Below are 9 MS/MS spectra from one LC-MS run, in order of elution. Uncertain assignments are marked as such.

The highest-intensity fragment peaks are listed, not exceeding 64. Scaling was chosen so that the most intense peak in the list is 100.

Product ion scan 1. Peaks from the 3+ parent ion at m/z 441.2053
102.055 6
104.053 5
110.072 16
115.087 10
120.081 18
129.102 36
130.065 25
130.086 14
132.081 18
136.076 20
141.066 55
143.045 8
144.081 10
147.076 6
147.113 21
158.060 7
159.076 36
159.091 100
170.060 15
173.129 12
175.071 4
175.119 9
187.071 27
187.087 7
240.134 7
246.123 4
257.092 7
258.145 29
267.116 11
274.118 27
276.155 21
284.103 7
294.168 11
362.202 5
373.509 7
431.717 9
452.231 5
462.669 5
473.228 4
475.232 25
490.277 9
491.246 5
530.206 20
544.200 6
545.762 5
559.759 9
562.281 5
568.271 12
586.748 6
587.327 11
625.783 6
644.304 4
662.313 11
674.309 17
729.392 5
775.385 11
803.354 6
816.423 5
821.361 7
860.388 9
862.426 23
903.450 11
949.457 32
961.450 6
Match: ADWSSLS(fo)RDEK (85%)
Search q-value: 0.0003; Protein's organism: Mus musculus; Precursor neutral mass: 1320.594 Da
Fragment ions:
- imm(E), 102.055
- y1-H2O, 129.102
- y1-NH3, 130.086
- SS-CO internal, 147.076
- y1, 147.113
- a2, 159.076
- imm(W), 159.091
- SS internal, 175.071
- b2, 187.071
- y3-H2O++, 187.087
- WS-CO internal, 246.123
- y2-H2O, 258.145
- WS internal, 274.118
- y2, 276.155
- y7++, 431.717
- y8++, 475.232
- y9-NH3++, 559.759
- y9++, 568.271
- y10++, 625.783
- y5-H2O, 644.304
- y5, 662.313
- y7, 862.426
- y8, 949.457

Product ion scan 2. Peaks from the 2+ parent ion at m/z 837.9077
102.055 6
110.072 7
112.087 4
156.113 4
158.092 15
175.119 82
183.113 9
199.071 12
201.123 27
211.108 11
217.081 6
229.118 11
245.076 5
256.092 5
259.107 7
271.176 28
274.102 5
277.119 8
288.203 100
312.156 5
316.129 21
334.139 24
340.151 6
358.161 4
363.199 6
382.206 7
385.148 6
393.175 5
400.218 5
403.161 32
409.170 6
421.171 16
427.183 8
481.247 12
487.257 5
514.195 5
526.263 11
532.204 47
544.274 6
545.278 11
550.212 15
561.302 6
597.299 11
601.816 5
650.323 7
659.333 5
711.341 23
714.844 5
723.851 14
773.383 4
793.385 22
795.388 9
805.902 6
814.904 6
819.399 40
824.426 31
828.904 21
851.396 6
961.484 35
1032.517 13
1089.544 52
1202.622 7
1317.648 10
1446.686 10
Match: EVES(fo)IGAHLNAYSTR (90%)
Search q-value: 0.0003; Protein's organism: Mus musculus; Precursor neutral mass: 1673.801 Da
Fragment ions:
- a1, 102.055
- imm(H), 110.072
- imm(R-NH3), 112.087
- y1-NH3, 158.092
- y1, 175.119
- a2, 201.123
- b2-H2O, 211.108
- ES(fo)-CO internal, 217.081
- b2, 229.118
- ES(fo) internal, 245.076
- b3-H2O, 340.151
- b3, 358.161
- y3, 363.199
- y8++, 481.247
- y4, 526.263
- y10++, 545.278
- y5, 597.299
- y11++, 601.816
- y12-H2O++, 650.323
- y12++, 659.333
- y6, 711.341
- y13-H2O++, 714.844
- y13++, 723.851
- y14++, 773.383
- y7, 824.426
- parent-H2O++, 828.904
- b8, 851.396
- y8, 961.484
- y9, 1032.517
- y10, 1089.544
- y11, 1202.622
- y12, 1317.648
- y13, 1446.686

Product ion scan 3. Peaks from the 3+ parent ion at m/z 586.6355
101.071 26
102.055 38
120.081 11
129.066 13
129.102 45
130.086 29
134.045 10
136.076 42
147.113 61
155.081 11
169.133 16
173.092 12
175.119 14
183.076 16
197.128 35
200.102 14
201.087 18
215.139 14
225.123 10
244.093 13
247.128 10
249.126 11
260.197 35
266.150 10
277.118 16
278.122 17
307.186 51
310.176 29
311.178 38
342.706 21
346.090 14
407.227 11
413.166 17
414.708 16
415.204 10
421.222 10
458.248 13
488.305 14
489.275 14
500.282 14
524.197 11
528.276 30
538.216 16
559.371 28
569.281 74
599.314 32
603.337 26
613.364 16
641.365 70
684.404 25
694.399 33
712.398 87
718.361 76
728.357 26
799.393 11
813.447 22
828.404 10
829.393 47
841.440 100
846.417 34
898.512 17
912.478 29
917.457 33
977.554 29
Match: IERELAEAQDDS(fo)ILK (90%)
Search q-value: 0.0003; Protein's organism: Mus musculus; Precursor neutral mass: 1756.885 Da
Fragment ions:
- imm(Q), 101.071
- imm(E), 102.055
- y1-H2O, 129.102
- y1-NH3, 130.086
- y1, 147.113
- AE-CO internal, 173.092
- AE-H2O internal, 183.076
- AQ internal, 200.102
- AE internal, 201.087
- a2, 215.139
- b2-H2O, 225.123
- QD internal, 244.093
- y2, 260.197
- DDS(fo) internal, 346.090
- y7-H2O++, 414.708
- y7-NH3++, 415.204
- b7++, 421.222
- y4, 488.305
- a4, 500.282
- b4, 528.276
- b10-H2O++, 569.281
- y5, 603.337
- a5, 613.364
- b5, 641.365
- a6, 684.404
- b6, 712.398
- y6, 718.361
- a7, 813.447
- y7-H2O, 828.404
- y7-NH3, 829.393
- b7, 841.440
- y7, 846.417
- b8, 912.478
- y8, 917.457

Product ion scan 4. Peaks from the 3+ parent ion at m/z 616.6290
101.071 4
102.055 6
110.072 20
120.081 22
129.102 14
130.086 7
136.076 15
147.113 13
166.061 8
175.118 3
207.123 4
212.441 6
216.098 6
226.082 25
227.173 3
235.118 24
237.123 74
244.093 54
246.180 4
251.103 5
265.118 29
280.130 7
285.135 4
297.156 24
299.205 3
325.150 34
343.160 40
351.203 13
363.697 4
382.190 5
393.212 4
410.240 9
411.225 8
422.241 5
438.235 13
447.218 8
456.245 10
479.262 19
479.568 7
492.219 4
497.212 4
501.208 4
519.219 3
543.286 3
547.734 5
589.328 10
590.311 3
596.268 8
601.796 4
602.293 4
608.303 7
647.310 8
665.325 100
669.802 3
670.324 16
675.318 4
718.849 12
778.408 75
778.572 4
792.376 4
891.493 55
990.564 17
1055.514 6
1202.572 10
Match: TYFPHFDVS(fo)HGSAQVK (85%)
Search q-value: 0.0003; Precursor neutral mass: 1846.865 Da
Fragment ions:
- imm(Q), 101.071
- imm(H), 110.072
- imm(F), 120.081
- y1-H2O, 129.102
- y1-NH3, 130.086
- imm(Y), 136.076
- y1, 147.113
- GSA internal, 216.098
- a2, 237.123
- y2, 246.180
- b2, 265.118
- y7++, 363.697
- FPH internal, 382.190
- y13+++, 479.568
- PHFD internal, 497.212
- y6, 589.328
- y11++, 601.796
- y11++ isotope, 602.293
- y12++, 670.324
- y13++, 718.849
- y14++, 792.376
- y10, 1055.514
- y11, 1202.572

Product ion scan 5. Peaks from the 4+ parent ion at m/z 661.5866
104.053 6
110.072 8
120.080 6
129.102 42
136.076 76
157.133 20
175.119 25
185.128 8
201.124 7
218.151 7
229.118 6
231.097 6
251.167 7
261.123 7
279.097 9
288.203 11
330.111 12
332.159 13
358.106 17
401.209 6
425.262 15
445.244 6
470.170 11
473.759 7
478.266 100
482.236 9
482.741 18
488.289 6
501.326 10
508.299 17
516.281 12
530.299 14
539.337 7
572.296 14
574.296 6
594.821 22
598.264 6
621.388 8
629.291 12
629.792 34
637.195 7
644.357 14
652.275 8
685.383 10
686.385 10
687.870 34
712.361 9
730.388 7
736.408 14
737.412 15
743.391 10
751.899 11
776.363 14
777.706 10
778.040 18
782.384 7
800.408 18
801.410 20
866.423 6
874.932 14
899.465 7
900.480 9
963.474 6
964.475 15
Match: ALKPPC(cam)DLS(fo)MQSVEIAGTTDGIRR (85%)
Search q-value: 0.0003; Protein's organism: Mus musculus; Precursor neutral mass: 2642.317 Da
Fragment ions:
- imm(M), 104.053
- a2, 157.133
- y1, 175.119
- b2, 185.128
- y4++, 251.167
- PPC(cam)D internal, 470.170
- y9++, 473.759
- y4, 501.326
- y10++, 530.299
- y11++, 594.821
- y12++, 644.357
- y13++, 687.870
- y14-NH3++, 743.391
- y14++, 751.899
- y21+++, 777.706
- y21+++ isotope, 778.040
- b7, 782.384
- y16-NH3++, 866.423
- y16++, 874.932

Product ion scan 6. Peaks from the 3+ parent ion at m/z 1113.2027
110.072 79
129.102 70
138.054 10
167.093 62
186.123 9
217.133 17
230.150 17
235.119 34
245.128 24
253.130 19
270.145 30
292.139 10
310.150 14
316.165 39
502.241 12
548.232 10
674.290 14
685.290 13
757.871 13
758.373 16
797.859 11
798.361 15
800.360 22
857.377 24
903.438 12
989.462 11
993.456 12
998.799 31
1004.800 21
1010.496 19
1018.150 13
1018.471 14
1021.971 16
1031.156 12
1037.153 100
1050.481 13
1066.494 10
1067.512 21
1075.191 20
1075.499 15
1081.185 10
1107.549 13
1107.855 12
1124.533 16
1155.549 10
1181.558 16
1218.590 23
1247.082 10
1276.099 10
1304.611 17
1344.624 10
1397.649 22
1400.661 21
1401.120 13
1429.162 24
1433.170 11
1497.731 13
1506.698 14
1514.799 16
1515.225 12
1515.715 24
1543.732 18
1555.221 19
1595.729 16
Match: TKPFAWGDGNHTLFHNPH(cam)VNPLPTGYEHP (20%); TKPFAWGDGNHTLFHNPHVNPLPTGYEH(cam)P (5%); TKPFAWGDGNH(cam)TLFHNPHVNPLPTGYEHP (5%); TKPFAWGDGNHTLFH(cam)NPHVNPLPTGYEHP (5%)
Precursor neutral mass: 3336.586 Da
Fragment ions (top candidate):
- imm(H), 110.072
- b2, 230.150
- y2-H2O, 235.119
- y2, 253.130
- PFA internal, 316.165
- PTGYE internal, 548.232
- PFAWGD internal, 674.290
- y6-H2O, 685.290
- y13++, 757.871
- y13++ isotope, 758.373
- y7, 800.360
- b8, 903.438
- y9, 1010.496
- b19++, 1107.549
- y10, 1124.533
- b20-H2O++, 1155.549
- y12-NH3, 1400.661
- y13-NH3, 1497.731

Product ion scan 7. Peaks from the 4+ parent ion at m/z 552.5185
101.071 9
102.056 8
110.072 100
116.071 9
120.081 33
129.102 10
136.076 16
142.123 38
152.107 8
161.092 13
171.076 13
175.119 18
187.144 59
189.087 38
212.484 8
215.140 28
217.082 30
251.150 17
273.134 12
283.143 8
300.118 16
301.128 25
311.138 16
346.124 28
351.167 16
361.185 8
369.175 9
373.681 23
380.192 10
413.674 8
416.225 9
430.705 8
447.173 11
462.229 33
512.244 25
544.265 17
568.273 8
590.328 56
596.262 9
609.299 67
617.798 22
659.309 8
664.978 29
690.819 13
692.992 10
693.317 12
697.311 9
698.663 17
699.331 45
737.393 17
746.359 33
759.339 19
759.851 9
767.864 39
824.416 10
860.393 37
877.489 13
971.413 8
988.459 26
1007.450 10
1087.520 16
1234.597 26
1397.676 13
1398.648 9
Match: ITSEELHYFVQNHFTS(fo)AR (85%)
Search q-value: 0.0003; Protein's organism: Mus musculus; Precursor neutral mass: 2206.045 Da
Fragment ions:
- imm(Q), 101.071
- imm(E), 102.056
- imm(H), 110.072
- imm(F), 120.081
- imm(Y), 136.076
- TS-CO internal, 161.092
- TS-H2O internal, 171.076
- y1, 175.119
- a2, 187.144
- TS internal, 189.087
- b2, 215.140
- SE internal, 217.082
- LH internal, 251.150
- HY-CO internal, 273.134
- YF-CO internal, 283.143
- HY internal, 301.128
- YF internal, 311.138
- SEE internal, 346.124
- y3, 361.185
- y6++, 373.681
- ELH internal, 380.192
- y7++, 430.705
- TSEE internal, 447.173
- y4, 462.229
- y12+++, 512.244
- y9++, 544.265
- y5, 609.299
- y10++, 617.798
- y16+++, 664.978
- y11-NH3++, 690.819
- y17+++, 698.663
- y11++, 699.331
- y6, 746.359
- y12-NH3++, 759.339
- y12++, 767.864
- y13++, 824.416
- y7, 860.393
- y8, 988.459
- y9, 1087.520
- y10, 1234.597
- y11, 1397.676

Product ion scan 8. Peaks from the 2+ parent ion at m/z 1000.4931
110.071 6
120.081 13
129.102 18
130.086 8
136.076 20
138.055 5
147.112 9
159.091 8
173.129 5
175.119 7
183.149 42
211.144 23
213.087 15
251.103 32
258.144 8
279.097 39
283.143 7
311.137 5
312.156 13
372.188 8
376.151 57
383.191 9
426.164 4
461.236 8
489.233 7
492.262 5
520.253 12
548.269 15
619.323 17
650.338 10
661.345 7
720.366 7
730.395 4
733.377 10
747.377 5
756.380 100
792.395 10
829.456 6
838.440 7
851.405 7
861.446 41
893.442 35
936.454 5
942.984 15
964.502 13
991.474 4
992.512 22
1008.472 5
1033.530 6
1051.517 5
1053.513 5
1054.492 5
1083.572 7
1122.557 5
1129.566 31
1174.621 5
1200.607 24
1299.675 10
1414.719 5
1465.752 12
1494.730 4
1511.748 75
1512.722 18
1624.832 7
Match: DYPLPDVAHVTMLSAS(fo)QK (90%)
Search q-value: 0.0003; Protein's organism: Mus musculus; Precursor neutral mass: 1998.972 Da
Fragment ions:
- imm(H), 110.071
- y1-H2O, 129.102
- y1-NH3, 130.086
- imm(Y), 136.076
- y1, 147.112
- PL-CO internal, 183.149
- PL internal, 211.144
- PD internal, 213.087
- a2, 251.103
- y2-NH3, 258.144
- b2, 279.097
- PDV internal, 312.156
- y3-H2O, 372.188
- b3, 376.151
- PDVA internal, 383.191
- y4, 461.236
- b4, 489.233
- PDVAH internal, 520.253
- y5, 548.269
- PDVAHV internal, 619.323
- y12++, 650.338
- y6, 661.345
- y14-H2O++, 747.377
- y14++, 756.380
- y7, 792.395
- y16++, 861.446
- y8, 893.442
- y17++, 942.984
- parent-H2O++, 991.474
- y9, 992.512
- b9, 1008.472
- y10, 1129.566
- y11, 1200.607
- y12, 1299.675
- y13, 1414.719
- y14-NH3, 1494.730
- y14, 1511.748
- y15, 1624.832

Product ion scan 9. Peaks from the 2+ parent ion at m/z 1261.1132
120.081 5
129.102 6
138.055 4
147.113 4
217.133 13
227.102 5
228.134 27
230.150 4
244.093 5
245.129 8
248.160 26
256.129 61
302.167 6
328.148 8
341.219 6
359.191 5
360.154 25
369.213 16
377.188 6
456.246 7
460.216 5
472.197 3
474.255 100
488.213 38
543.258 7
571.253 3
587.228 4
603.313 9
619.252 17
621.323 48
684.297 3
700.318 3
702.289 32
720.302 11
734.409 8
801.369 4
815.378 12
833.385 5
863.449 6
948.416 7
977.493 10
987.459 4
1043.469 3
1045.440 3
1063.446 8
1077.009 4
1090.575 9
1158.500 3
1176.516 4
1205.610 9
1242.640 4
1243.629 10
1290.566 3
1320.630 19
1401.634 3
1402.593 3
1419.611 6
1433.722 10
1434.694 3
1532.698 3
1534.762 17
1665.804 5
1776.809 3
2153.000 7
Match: (fo)-NIIPFDQMTIDDLNEIFPETK (85%)
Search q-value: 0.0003; Protein's organism: Mus musculus; Precursor neutral mass: 2520.212 Da
Fragment ions:
- imm(F), 120.081
- y1-H2O, 129.102
- y1, 147.113
- PF-CO internal, 217.133
- PE internal, 227.102
- a2, 228.134
- y2-H2O, 230.150
- DQ internal, 244.093
- PF internal, 245.129
- y2, 248.160
- b2, 256.129
- PET internal, 328.148
- a3, 341.219
- y3-H2O, 359.191
- PFD internal, 360.154
- b3, 369.213
- y4-H2O, 456.246
- y4, 474.255
- PFDQ internal, 488.213
- PFDQM internal, 619.252
- y5, 621.323
- PFDQMT internal, 720.302
- y6, 734.409
- y7, 863.449
- y8, 977.493
- b8, 987.459
- y18++, 1077.009
- y9, 1090.575
- y10, 1205.610
- y11, 1320.630
- y12, 1433.722
- y13, 1534.762
- y14, 1665.804
- y18, 2153.000

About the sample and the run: In terms of species, the sample is from Mus musculus. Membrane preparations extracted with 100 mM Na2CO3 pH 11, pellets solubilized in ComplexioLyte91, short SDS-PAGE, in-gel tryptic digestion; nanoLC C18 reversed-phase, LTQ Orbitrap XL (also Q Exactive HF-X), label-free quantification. Sample details: genotype: wild type; material: heart; extract: integral membrane fraction (carbonate-extracted); time: adult. The digest was prepared with trypsin.